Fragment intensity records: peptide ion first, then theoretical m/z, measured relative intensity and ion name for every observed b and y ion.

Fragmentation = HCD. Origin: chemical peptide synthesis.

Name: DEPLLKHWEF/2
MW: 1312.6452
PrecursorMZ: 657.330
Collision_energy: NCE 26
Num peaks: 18
166.086 20 y1
245.077 110 b2
295.129 20 y2
342.130 50 b3
455.214 40 b4
481.208 30 y3
510.269 30 b8 2+
535.295 999 y8 2+
568.298 30 b5
574.790 270 b9 2+
599.816 70 y9 2+
618.267 50 y4
746.362 70 y5
833.452 20 b7
859.446 60 y6
972.530 30 y7
1019.531 40 b8
1069.583 100 y8

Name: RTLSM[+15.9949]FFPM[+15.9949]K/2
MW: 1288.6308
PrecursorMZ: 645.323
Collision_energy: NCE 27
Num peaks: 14
147.113 140 y1
294.148 70 y2
376.692 10 b6 2+
391.201 789 y3
450.226 90 b7 2+
458.272 10 b4
498.752 50 b8 2+
538.269 70 y4
572.270 30 b9 2+
605.308 130 b5
685.338 10 y5
752.376 180 b6
899.444 999 b7
1143.533 90 b9

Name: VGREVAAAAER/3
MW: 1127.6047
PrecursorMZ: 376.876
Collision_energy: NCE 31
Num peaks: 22
175.119 480 y1
188.103 10 y3 2+
221.624 30 b4 2+
223.622 30 y4 2+
259.140 10 y5 2+
271.158 20 b5 2+
304.162 210 y2
306.677 20 b6 2+
313.198 50 b3
375.199 799 y3
442.241 280 b4
446.236 999 y4
486.765 20 y9 2+
515.275 579 y10 2+
517.273 749 y5
541.309 290 b5
588.310 220 y6
612.346 430 b6
683.383 240 b7
687.378 20 y7
754.421 30 b8
816.421 20 y8

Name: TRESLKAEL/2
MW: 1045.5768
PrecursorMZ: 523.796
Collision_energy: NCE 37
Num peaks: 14
132.102 200 y1
258.156 80 b2
261.145 40 y2
332.182 20 y3
358.208 30 b6 2+
387.199 70 b3
393.727 589 b7 2+
458.248 240 b8 2+
460.277 50 y4
474.231 250 b4
587.315 999 b5
715.410 929 b6
786.447 200 b7
915.489 60 b8

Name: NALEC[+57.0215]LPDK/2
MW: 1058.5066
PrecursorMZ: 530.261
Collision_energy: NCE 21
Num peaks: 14
186.087 490 b2
262.140 20 y2
299.171 340 b3
359.193 200 y3
428.214 80 b4
437.721 140 y7 2+
472.277 50 y4
473.239 70 y8 2+
588.245 20 b5
632.307 260 y5
701.329 60 b6
761.350 819 y6
874.434 999 y7
945.471 50 y8

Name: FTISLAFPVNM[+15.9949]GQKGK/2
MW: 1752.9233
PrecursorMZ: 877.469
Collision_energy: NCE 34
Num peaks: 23
147.113 70 y1
204.134 100 y2
249.123 460 b2
332.229 100 y3
362.207 50 b3
439.232 20 y8 2+
449.239 180 b4
460.288 40 y4
487.758 130 y9 2+
517.309 210 y5
561.292 70 y10 2+
596.811 30 y11 2+
633.361 40 b6
664.345 100 y6
696.869 40 y13 2+
778.388 180 y7
877.456 250 y8
974.509 999 y9
1121.577 430 y10
1192.614 290 y11
1305.698 70 y12
1392.730 110 y13
1505.814 20 y14

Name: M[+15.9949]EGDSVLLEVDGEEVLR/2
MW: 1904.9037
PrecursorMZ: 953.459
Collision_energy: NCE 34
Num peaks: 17
175.119 350 y1
277.085 360 b2
288.203 50 y2
334.107 120 b3
387.271 160 y3
449.134 290 b4
516.314 70 y4
536.166 120 b5
702.378 999 y6
817.405 300 y7
916.473 559 y8
1045.516 739 y9
1158.600 809 y10
1271.684 929 y11
1370.753 170 y12
1457.785 140 y13
1629.833 50 y15

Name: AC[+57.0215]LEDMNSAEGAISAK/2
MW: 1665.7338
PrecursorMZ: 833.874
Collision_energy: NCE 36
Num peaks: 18
147.113 150 y1
218.150 140 y2
232.075 999 b2
305.182 480 y3
345.159 200 b3
418.266 250 y4
474.202 40 b4
489.303 80 y5
546.325 380 y6
589.229 50 b5
675.367 190 y7
746.404 180 y8
833.436 330 y9
947.479 240 y10
1078.520 120 y11
1193.547 150 y12
1322.589 100 y13
1435.673 50 y14